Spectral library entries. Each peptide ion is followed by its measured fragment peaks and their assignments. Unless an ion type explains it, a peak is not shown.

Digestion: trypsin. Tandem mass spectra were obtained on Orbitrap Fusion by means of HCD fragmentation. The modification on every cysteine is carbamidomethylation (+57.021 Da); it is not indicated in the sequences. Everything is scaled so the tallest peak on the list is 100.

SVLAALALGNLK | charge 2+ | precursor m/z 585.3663
129.102 57 y1-H2O
130.086 16 y1-NH3
147.113 42 y1
159.113 100 a2
187.108 91 b2
256.165 34 int LAA
300.191 49 b3
353.219 19 b4-H2O
371.229 22 b4
374.239 24 y3
424.255 19 b5-H2O
431.260 23 y4
544.346 27 y5
615.382 62 y6
728.464 47 y7
799.502 88 y8
870.540 46 y9
983.619 39 y10
Estimated confidence: firm

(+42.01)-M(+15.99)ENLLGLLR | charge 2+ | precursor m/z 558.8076
143.118 7 int LG-CO
162.058 7 a1
171.113 8 int LG
175.119 39 y1
190.053 100 b1
226.082 8 int EN-H2O
244.092 12 int EN
271.177 12 y2-NH3
288.203 16 y2
369.141 7 b3-CH4SO
405.144 8 a3
433.138 20 b3
458.308 65 y4
482.226 10 b4-CH4SO
546.222 26 b4
571.391 52 y5
684.473 21 y6
798.519 28 y7
909.555 7 y8-H2O
910.538 16 y8-NH3
927.560 81 y8
Estimated confidence: firm

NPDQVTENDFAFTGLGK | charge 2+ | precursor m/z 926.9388
120.081 25 Imm-F
129.102 67 y1-H2O
147.113 33 y1
195.076 16 b2-NH3
212.103 33 b2
309.119 29 b3-H2O
310.102 21 b3-NH3
327.129 22 b3
341.145 34 int PDQ
438.162 35 b4-NH3
440.216 18 int PDQV
455.187 32 b4
475.287 30 y5
537.227 20 b5-NH3
554.256 40 b5
622.354 19 y6
869.917 23 y16²⁺
870.418 44 y16²⁺ 13C
1069.531 29 y10
1198.568 19 y11
1299.625 100 y12
1398.681 41 y13
Estimated confidence: firm

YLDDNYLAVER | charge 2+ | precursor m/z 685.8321
136.076 92 Imm-Y
157.134 4 int LA-CO
175.119 14 y1
185.128 4 int LA
201.123 5 int LD-CO
229.119 4 int LD
249.160 96 a2
277.155 21 b2
304.161 14 y2
345.105 3 int DDN
392.182 5 b3
393.140 3 int DNY
403.230 13 y3
474.267 28 y4
507.210 4 b4
508.167 4 int DDNY
587.351 36 y5
604.226 6 b5-NH3
750.413 20 y6
864.456 20 y7
979.481 23 y8
1076.507 4 y9-H2O
1077.489 6 y9-NH3
1094.510 100 y9
1207.594 13 y10
Estimated confidence: firm

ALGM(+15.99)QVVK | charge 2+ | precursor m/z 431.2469
129.102 38 y1-H2O
130.087 18 y1-NH3
147.113 33 y1
157.134 100 a2
185.128 18 b2
229.155 3 y2-NH3
242.149 5 b3
246.181 14 y2
333.122 16 int GM(+15.99)Q
345.249 5 y3
395.728 5 y7²⁺
456.282 5 y4-NH3
473.308 5 y4
613.367 50 y6-CH4SO
620.343 5 y5
677.365 58 y6
Estimated confidence: firm

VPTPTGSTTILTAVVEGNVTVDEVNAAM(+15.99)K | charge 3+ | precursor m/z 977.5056
129.102 24 y1-H2O
147.112 20 y1
286.139 14 int VEG
294.149 18 y2
365.184 24 y3
400.185 12 int VEGN
436.223 15 y4
486.267 20 y5-CH4SO
550.266 42 y5
649.331 22 y6
829.404 18 y8-CH4SO
842.420 13 b9
893.402 37 y8
928.476 12 y9-CH4SO
955.509 43 b10
992.473 29 y9
1029.519 40 y10-CH4SO
1068.586 31 b11
1093.516 100 y10
1192.593 17 y11
1222.659 17 b13-H2O
1240.677 36 b13
1321.722 18 b14-H2O
1339.741 32 b14
1346.631 16 y13-NH3
1363.646 12 y13
1492.692 17 y14
1493.692 20 y14 13C
Estimated confidence: firm